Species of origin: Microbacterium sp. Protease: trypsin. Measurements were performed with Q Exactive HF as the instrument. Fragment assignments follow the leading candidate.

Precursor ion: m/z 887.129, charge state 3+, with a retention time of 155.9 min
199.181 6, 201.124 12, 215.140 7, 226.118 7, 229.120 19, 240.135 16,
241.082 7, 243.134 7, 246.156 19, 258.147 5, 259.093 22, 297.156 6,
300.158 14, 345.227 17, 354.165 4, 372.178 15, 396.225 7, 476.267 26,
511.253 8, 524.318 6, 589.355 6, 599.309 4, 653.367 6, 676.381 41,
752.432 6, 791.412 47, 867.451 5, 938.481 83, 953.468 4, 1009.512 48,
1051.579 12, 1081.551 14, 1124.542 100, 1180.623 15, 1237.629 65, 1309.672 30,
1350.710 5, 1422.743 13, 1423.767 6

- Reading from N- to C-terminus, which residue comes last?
  The residue is arginine (R).

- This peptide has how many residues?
  A total of 24 residues.

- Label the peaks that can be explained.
  246.16: y2 | 345.23: y3 | 476.27: y4 | 589.36: y5 | 676.38: y6 | 791.41: y7 | 1009.51: y9 | 1124.54: y10 | 1237.63: y11 | 1350.71: y12 | 229.12: b2 | 653.37: b6 | 752.43: b7 | 867.45: b8 | 938.48: b9 | 1051.58: b10 | 1180.62: b11 | 1309.67: b12 | 1422.74: b13 | 201.12: a2 | 215.14: internal-LE-CO | 226.12: internal-PQ | 240.14: internal-EK-H2O | 241.08: internal-EE-H2O | 243.13: internal-LE | 258.15: internal-EK | 259.09: internal-EE | 297.16: internal-PQA | 300.16: internal-DAL | 354.17: internal-LEE-H2O | 372.18: internal-LEE | 396.23: internal-PQAV | 511.25: internal-PQAVD

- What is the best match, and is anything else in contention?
  VEKPQAVDALEEIIDAFDSIMVAR 99%

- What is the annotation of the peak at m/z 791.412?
  The peak at m/z 791.412 comes from y7, that is, the last 7 residues (DSIMVAR), charge 1+.

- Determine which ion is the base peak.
  mz=1124.542; ion=y10; description=the last 10 residues (DAFDSIMVAR), charge 1+